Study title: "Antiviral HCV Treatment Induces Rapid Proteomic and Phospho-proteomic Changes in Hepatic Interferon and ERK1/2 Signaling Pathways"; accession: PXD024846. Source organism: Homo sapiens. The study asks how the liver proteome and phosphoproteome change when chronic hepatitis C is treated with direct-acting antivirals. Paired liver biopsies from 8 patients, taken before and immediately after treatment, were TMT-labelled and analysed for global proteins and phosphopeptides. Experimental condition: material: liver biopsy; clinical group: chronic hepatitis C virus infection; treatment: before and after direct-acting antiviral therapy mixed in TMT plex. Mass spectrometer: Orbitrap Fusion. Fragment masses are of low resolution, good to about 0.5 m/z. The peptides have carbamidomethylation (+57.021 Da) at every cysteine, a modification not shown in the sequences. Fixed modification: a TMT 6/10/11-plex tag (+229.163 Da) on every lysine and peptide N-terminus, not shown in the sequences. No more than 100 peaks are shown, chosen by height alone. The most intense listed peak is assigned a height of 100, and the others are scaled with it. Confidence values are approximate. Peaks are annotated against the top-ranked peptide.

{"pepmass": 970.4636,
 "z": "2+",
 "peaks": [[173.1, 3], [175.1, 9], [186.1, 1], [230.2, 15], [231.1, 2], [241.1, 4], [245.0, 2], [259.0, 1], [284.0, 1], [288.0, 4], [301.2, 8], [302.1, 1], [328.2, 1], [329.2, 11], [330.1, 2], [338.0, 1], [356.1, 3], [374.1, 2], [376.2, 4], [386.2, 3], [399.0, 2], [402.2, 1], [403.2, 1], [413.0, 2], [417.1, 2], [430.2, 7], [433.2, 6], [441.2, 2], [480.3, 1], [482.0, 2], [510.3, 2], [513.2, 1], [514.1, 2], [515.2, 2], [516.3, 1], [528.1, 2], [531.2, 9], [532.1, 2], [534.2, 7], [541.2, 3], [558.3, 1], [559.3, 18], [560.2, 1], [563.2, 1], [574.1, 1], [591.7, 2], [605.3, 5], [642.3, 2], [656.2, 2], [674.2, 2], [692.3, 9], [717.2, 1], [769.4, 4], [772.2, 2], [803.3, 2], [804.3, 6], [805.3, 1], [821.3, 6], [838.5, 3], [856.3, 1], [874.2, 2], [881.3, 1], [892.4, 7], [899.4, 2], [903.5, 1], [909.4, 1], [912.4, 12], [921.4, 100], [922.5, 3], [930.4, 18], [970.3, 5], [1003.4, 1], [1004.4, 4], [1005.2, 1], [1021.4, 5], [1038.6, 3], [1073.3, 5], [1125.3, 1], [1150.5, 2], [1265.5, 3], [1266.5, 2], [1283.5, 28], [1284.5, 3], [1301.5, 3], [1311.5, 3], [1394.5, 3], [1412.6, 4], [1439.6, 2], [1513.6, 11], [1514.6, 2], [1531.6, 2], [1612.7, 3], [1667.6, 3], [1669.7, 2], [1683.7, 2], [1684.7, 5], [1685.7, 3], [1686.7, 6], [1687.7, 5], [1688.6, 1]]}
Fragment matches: 175.1 y1+ | 531.2 y4+ | 804.3 y7+ | 1004.4 y9+ | 329.2 b1+ | 430.2 b2+ | 559.3 b3+ | 656.2 b4+ | 769.4 b5+ | 386.2 y3-NH3+ | 1073.3 y10-H3PO4+ | 1283.5 y12-H3PO4+ | 1412.6 y13-H3PO4+ | 1513.6 y14-H3PO4+ | 541.2 b3-H2O+ | 838.5 b6-H3PO4+ | 909.4 b7-H3PO4+ | 1038.6 b8-H3PO4+ | 1311.5 b11-H3PO4+ | 1439.6 b12-H3PO4+ | 301.2 a1+ | 921.4 precursor-H3PO4++ | 532.1 y4+ iso1 | 560.2 b3+ iso1 | 805.3 y7+ iso1 | 1005.2 y9+ iso1 | 1514.6 y14-H3PO4+ iso1
First choice: VTEPIS(ph)AESGEQVER
Certainty: almost certain
Modified residues: phosphorylation on S6 | Theoretical neutral mass: 1938.9139 Da | Bonds covered: 9 of 14 | Protein match: Apolipoprotein L1 (APOL1, O14791) | Residues: 306-320 | Residues the ladder does not order: A7-E8, S9-E11, Q12-E14